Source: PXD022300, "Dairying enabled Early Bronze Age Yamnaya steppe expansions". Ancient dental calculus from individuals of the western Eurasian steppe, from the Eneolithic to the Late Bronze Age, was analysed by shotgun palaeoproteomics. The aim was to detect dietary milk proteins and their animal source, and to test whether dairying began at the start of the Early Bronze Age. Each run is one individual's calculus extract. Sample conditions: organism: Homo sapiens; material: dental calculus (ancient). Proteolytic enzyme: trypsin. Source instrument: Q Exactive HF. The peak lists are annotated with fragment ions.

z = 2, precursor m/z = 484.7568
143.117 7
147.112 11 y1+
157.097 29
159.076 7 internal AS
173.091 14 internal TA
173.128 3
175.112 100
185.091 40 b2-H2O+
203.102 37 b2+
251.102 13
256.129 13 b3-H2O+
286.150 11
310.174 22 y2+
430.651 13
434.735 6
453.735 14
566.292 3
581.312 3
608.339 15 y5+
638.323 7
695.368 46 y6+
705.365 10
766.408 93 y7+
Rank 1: TTASGLQYK
Confidence: high
Modifications: none
Chemical formula: C42H69N11O15
Calculated monoisotopic mass: 967.4975 Da
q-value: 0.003
Observed mass: 967.499 Da
Order not fixed by the main ion series: G5-Q7